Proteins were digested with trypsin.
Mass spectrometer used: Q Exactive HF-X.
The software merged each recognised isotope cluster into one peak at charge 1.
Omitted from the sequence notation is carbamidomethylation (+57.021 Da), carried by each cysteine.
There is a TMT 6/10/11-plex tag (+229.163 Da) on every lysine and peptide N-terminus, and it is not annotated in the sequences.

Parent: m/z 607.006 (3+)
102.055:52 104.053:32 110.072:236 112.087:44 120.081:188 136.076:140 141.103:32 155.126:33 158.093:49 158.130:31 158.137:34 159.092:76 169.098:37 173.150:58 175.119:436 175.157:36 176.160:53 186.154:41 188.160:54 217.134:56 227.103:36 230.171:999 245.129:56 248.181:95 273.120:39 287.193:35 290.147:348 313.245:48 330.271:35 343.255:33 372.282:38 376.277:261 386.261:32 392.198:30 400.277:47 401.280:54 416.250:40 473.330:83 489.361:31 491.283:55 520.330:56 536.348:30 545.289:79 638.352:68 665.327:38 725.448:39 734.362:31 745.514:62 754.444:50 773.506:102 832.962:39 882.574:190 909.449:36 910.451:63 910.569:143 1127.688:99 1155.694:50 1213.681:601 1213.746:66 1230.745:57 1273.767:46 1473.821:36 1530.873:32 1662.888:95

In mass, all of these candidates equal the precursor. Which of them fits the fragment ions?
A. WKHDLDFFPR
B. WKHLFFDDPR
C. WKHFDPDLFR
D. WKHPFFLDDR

Candidate D. For the b and y ions, the match counts are 5 for A, 5 for B, 5 for C and 7 for D.

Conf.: 99%
Peak labels:
  110.072 immonium H
  112.087 immonium R-NH3
  120.081 immonium F
  158.093 y1-NH3
  159.092 immonium W
  175.119 y1
  230.171 whole tag
  273.120 y2-NH3
  290.147 y2
  392.198 PFF internal
  416.250 b1
  665.327 y5
  745.514 a2
  773.506 b2
  882.574 a3
  909.449 y7
  910.569 b3